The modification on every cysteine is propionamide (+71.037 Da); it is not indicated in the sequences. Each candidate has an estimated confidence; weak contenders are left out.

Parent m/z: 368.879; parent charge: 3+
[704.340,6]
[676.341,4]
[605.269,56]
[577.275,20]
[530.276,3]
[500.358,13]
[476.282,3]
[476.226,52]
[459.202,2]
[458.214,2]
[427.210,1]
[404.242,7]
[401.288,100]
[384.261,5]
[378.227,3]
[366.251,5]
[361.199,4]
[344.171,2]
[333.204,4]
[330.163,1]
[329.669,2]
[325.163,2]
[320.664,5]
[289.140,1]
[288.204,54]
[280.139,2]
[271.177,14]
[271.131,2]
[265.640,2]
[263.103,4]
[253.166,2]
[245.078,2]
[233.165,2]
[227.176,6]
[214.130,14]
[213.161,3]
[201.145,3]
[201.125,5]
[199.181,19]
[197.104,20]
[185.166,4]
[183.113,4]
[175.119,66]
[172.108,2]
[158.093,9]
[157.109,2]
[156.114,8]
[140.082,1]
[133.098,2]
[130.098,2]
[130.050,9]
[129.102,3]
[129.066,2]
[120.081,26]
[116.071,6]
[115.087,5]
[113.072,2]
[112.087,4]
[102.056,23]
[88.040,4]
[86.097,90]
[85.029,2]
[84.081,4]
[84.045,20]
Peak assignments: 84.045 is immonium E-H2O, 86.097 is immonium L/I, 88.040 is immonium D, 102.056 is immonium E, 112.087 is immonium R-NH3, 120.081 is immonium F, 157.109 is y1-H2O, 158.093 is y1-NH3, 175.119 is y1, 185.166 is internal VL-CO, 197.104 is b2-NH3, 199.181 is internal LI-CO, 201.145 is y3++, 213.161 is internal VL, 214.130 is b2, 227.176 is internal LI, 245.078 is internal DE, 263.103 is internal FD, 271.177 is y2-NH3, 288.204 is y2, 333.204 is a3, 344.171 is b3-NH3, 361.199 is b3, 384.261 is y3-NH3, 401.288 is y3, 458.214 is b4-H2O, 459.202 is b4-NH3, 476.226 is b4, 500.358 is y4, 577.275 is a5, 605.269 is b5, 676.341 is a6, 704.340 is b6
Best match: GRFDEVLIR
ID confidence: 99%
Modified residues: none
Elemental formula: C49H81N15O14
Calculated mass: 1103.6087 Da
Backbone bonds with an ion: 7 of 8
Protein match: Unconventional myosin-Ic (MYO1C, O00159)
Peptide ends: one end was not made by the enzyme

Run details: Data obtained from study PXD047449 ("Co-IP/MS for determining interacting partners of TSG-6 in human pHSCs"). Sample species: Homo sapiens. Conditions of this sample: material: primary hepatic stellate cells; treatment: vehicle (PBS); time: 1 h; extract: anti-His tag co-immunoprecipitation. Protein digestion was performed with trypsin. Measured on Orbitrap Fusion (HCD).